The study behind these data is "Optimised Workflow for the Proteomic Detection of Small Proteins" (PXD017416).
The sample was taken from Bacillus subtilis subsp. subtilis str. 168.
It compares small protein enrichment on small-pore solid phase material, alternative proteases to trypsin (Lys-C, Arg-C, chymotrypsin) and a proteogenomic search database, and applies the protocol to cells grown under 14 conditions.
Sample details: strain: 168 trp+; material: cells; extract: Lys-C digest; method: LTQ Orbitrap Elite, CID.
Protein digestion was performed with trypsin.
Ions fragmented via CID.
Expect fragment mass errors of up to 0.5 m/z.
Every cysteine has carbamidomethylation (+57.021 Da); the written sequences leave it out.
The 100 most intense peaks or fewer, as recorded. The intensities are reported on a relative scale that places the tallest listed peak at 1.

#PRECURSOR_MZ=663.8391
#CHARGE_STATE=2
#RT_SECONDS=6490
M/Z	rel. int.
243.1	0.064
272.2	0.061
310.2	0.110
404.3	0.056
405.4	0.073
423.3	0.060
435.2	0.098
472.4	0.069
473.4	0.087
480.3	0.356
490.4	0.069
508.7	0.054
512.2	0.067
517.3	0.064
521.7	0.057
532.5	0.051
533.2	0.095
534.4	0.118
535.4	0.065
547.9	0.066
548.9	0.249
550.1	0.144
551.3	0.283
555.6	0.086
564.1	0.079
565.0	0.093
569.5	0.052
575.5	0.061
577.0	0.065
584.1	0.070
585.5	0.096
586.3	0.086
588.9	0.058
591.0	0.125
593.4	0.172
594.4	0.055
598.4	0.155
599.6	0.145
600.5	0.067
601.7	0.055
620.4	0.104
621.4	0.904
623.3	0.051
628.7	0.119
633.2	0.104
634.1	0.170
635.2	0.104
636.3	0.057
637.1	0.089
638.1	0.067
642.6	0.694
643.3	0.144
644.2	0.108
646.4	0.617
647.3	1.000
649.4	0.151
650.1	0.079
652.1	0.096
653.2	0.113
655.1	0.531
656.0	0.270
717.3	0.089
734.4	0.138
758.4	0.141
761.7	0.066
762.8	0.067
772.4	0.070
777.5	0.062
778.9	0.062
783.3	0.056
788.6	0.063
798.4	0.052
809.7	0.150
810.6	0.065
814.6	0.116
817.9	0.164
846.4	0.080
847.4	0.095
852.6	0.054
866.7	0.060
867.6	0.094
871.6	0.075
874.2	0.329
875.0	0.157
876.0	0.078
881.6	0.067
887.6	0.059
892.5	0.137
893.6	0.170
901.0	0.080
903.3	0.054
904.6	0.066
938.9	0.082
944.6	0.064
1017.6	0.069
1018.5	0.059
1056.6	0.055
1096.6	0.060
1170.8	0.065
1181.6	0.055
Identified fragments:
- 310.2: y2 +YK
- 423.3: y3 +L
- 480.3: y4 +G
- 593.4: y5 +I
- 777.5: y7 +IA
- 892.5: y8 +D
- 585.5: y10^2 +NY
- 272.2: b2 +(+43.01)-NN
- 435.2: b3 +Y
- 550.1: b4 +D
- 734.4: b6 +IA
- 847.4: b7 +I
- 1017.6: b9 +GL
- 533.2: b4-17
- 717.3: b6-17
- 655.1: precursor-18^2
- 594.4: y5 13C
Peptide call: (+43.01)-NNYDIAIGLYK - good
Modified residues: carbamylation on the N-terminus
Chemical formula: C60H91N15O19
Calculated mass: 1325.6616 Da
Precursor error: +1.6 ppm
Protein: Regulatory protein RapG (rapG, O32294)
Location: 102-112
Precursor neutral mass: 1325.664 Da
Order taken from the database: I5-A6, Y10-K11